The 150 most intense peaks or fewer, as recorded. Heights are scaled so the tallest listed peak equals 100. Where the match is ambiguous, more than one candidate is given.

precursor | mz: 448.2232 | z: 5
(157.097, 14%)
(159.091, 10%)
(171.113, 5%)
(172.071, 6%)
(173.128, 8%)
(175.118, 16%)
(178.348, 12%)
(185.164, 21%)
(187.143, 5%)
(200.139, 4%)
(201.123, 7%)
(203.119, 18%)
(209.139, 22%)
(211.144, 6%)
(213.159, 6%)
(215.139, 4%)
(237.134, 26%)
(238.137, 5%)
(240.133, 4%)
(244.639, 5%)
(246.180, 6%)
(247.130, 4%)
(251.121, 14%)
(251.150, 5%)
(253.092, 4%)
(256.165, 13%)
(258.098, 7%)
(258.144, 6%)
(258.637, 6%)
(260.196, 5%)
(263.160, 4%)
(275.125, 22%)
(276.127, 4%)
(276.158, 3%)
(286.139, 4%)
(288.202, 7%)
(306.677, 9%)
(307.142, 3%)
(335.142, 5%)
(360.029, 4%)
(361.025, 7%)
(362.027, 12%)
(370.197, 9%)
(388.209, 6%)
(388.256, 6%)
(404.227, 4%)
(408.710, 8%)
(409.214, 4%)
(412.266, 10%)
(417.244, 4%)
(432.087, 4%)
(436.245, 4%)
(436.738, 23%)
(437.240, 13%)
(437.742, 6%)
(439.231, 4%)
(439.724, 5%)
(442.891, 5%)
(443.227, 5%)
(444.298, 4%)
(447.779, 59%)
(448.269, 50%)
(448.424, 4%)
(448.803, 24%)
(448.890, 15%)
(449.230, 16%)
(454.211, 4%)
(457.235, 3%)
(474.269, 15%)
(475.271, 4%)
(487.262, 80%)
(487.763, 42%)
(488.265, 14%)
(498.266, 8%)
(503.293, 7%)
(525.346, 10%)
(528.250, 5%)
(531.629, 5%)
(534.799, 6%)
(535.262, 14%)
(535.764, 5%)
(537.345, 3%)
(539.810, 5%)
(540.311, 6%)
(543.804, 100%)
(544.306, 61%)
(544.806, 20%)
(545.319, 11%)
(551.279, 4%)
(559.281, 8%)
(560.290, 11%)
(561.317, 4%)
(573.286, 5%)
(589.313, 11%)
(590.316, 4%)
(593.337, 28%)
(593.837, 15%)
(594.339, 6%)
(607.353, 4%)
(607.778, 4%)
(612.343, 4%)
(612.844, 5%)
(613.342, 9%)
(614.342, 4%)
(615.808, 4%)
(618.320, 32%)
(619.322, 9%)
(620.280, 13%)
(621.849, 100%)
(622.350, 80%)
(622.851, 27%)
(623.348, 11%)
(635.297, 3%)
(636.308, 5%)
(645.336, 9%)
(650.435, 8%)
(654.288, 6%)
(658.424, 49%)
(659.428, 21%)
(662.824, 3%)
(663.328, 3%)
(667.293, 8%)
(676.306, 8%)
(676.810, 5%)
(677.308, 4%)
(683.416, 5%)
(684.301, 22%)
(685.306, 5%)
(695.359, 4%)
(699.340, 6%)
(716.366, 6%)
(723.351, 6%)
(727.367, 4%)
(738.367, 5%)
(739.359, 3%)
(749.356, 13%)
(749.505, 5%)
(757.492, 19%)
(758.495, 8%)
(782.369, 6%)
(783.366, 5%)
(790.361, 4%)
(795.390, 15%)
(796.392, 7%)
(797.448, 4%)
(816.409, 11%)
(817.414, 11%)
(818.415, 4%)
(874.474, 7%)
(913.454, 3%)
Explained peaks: 260.196: y2+ | 388.256: y4+ | 263.160: y5++ | 612.343: y6+ | 306.677: y6++ | 727.367: y7+ | 913.454: y8+ | 607.778: y11++ | 676.306: y12++ | 275.125: b2+ | 388.209: b3+ | 258.637: b4++ | 573.286: b5+ | 662.824: b12++ | 667.293: y12-H2O++ | 370.197: b3-H2O+ | 247.130: a2+ | 159.091: immonium W | 276.127: b2+ 13C | 663.328: b12++ 13C | 676.810: y12++ 13C | 677.308: y12++ 13C2
Peptide call: HHIQGVTIHDGEWDSHGAIK - 90%
PTMs: none
Elemental formula: C98H145N31O30
Share of listed intensity explained: 8%
Backbone bonds with an ion: 12 of 19
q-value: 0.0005
Taxon: Arabidopsis thaliana
Measured neutral mass: 2236.080 Da
Stretches of unproven order: V6-I8, D10-E12, G17-A18, I19-K20

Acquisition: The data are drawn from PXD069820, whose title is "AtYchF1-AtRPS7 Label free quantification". Organism(s): Arabidopsis thaliana. The sample: material: whole seedlings; time: 11 days old. Protease for the digest: trypsin. Precursors were fragmented using HCD; instrument: Orbitrap Fusion Lumos.